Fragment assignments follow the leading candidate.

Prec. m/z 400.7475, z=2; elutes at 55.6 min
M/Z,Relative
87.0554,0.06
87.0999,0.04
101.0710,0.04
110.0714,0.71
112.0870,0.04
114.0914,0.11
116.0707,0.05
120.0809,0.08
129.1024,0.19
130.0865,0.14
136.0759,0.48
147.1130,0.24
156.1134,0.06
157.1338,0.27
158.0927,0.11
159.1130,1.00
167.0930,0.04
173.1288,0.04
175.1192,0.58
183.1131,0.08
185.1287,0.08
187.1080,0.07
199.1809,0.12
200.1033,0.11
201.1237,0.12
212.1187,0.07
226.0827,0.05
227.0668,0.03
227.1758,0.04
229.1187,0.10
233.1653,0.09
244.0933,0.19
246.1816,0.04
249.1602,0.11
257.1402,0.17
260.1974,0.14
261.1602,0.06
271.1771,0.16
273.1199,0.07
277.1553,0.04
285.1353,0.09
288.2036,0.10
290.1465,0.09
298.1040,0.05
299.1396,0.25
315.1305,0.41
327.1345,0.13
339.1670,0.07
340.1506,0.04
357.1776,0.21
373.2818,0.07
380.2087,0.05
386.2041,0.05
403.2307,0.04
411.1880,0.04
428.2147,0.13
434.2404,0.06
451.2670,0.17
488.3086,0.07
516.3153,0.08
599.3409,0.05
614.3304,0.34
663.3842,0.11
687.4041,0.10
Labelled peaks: 101.0710 -> a2, 129.1024 -> y1-H2O, 130.0865 -> y1-NH3, 147.1130 -> y1, 200.1033 -> b3, 260.1974 -> y2, 373.2818 -> y3, 428.2147 -> b5, 488.3086 -> y4
Top hit: GAAIDIIK
Chance of being right: 80%
Observed mass: 799.480 Da

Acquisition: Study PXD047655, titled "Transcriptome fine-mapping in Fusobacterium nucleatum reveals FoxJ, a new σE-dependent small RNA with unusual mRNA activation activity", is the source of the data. Sample origin: Fusobacterium nucleatum subsp. nucleatum ATCC 23726. Sample details: strain: ATCC 23726; material: cells; genome: NZ_CP028109.1. The enzyme used for digestion was trypsin. MS2 spectra: HCD, acquired on Orbitrap Fusion.